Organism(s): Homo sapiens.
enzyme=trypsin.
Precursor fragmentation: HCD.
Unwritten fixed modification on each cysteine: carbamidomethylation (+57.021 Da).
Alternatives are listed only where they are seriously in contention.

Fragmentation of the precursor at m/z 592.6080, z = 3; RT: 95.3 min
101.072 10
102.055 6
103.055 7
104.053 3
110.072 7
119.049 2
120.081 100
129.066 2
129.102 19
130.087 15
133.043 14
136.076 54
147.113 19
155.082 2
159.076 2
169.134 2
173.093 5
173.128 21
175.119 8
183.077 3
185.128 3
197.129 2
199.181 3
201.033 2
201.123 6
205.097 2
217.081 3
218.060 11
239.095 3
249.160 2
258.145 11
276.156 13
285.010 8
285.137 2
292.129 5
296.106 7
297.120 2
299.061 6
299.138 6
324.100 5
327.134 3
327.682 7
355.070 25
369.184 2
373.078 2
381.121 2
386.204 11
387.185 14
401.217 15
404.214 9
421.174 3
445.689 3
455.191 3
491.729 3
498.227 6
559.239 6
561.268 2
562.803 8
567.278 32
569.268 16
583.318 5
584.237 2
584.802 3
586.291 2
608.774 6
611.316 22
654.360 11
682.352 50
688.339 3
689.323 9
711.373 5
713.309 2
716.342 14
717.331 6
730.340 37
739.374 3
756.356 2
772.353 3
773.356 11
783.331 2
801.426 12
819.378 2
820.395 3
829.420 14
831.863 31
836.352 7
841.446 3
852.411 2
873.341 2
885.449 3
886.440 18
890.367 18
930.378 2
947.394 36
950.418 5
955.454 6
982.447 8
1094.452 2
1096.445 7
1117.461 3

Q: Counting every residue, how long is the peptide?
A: 14 residues.

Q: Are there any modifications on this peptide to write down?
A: No.

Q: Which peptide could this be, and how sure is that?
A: IPRDEAFGCYYQEK
Est. probability: 0.99
Close rivals: none

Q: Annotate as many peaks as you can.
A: 101.072: imm. Q, 102.055: imm. E, 120.081: imm. F, 129.102: y(1)-H2O, 130.087: y(1)-NH3, 133.043: imm. C(cam), 136.076: imm. Y, 147.113: y(1), 175.119: b(3)-H2O++, 205.097: internal-FG, 218.060: internal-GC, 258.145: y(2)-H2O, 276.156: y(2), 292.129: internal-YQ, 296.106: internal-CY-CO, 299.138: internal-YY-CO, 324.100: internal-CY, 327.134: internal-YY, 381.121: internal-GCY, 386.204: y(3)-H2O, 387.185: y(3)-NH3, 404.214: y(3), 421.174: internal-YQE, 445.689: y(6)++, 455.191: internal-YYQ, 498.227: internal-PRDE, 567.278: y(4), 569.268: internal-PRDEA, 583.318: a(5), 584.237: internal-YYQE, 611.316: b(5), 654.360: a(6), 682.352: b(6), 713.309: y(5)-NH3, 730.340: y(5), 783.331: y(12)++, 801.426: a(7), 829.420: b(7), 831.863: y(13)++, 873.341: y(6)-NH3, 886.440: b(8), 890.367: y(6), 947.394: y(7), 1094.452: y(8)

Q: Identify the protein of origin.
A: Signal transducer and activator of transcription 2 (STAT2, P52630), residues 668 to 681.

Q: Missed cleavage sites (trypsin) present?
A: 1 skipped, after R3.

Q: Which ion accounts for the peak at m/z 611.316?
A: What appears at m/z 611.316 is b(5), namely the first 5 residues (IPRDE), charge 1+.